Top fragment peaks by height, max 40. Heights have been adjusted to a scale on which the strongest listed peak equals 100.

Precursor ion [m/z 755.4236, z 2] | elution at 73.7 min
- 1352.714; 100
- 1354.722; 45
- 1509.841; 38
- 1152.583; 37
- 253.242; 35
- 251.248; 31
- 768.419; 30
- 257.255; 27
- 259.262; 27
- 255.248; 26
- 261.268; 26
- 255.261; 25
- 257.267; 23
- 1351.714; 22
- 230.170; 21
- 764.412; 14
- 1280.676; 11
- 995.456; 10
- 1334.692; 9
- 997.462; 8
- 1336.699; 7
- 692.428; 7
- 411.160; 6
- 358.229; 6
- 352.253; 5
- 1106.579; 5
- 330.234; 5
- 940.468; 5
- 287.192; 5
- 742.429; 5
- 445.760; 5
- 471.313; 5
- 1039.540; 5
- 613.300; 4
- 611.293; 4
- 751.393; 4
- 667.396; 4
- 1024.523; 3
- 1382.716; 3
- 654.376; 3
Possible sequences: not identified

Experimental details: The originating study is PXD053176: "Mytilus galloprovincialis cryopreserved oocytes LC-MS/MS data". Sample: Mytilus galloprovincialis. Sample details: material: oocytes; multiplexed conditions: seawater control, DMSO 1.5 M, ethylene glycol 1.5 M, each cryoprotectant with flash freezing or monitored slow freezing; fraction: 4. Cleaved with trypsin. The experiment used LTQ Orbitrap Elite as its mass spectrometer.